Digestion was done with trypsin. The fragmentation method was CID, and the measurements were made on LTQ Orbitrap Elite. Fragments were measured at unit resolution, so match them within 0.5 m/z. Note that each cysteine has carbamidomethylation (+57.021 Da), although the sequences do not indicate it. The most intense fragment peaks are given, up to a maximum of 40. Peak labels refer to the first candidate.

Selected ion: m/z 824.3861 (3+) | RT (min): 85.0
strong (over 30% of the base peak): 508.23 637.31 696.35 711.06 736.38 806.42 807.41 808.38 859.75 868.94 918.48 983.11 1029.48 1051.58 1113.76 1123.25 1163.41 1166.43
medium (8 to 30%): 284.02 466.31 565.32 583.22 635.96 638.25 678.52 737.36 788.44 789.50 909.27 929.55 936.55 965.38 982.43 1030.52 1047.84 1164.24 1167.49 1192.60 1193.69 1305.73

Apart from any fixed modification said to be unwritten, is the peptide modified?
No reportable modification.

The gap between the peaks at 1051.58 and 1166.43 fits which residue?
The gap is 114.85, which matches aspartate (D), residue mass 115.03.

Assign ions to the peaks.
508.23 is y4; 637.31 is y5 +E; 736.38 is y6 +V; 807.41 is y7 +A; 936.55 is y8 +E; 1051.58 is y9 +D; 1166.43 is y10 +D; 965.38 is y16^2; 1029.48 is b10; 1192.60 is b11 +Y; 1305.73 is b12 +L; 711.06 is b13^2 +D; 982.43 is b18^2; 1047.84 is b19^2 +M; 1113.76 is b20^2 +M; 1163.41 is b21^2 +V; 789.50 is y7-H2O; 638.25 is y5 isotope; 737.36 is y6 isotope; 808.38 is y7 isotope; 1030.52 is b10 isotope; 1167.49 is y10 isotope; 1193.69 is b11 isotope

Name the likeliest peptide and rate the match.
AGVTTIEHGYYLDDEAVEMMVK (near certain, 99%)

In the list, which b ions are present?
b10, b11, b12, b13, b18, b19, b20 and b21.

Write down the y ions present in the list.
y4, y5, y6, y7, y8, y9, y10 and y16.

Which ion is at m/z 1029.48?
The peak at m/z 1029.48 is assigned to b10, which represents the first 10 residues (AGVTTIEHGY), charge 1+.

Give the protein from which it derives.
Imidazolonepropionase-like amidohydrolase (HNR31_002376, A0A7W0BYD6), residues 228 to 249.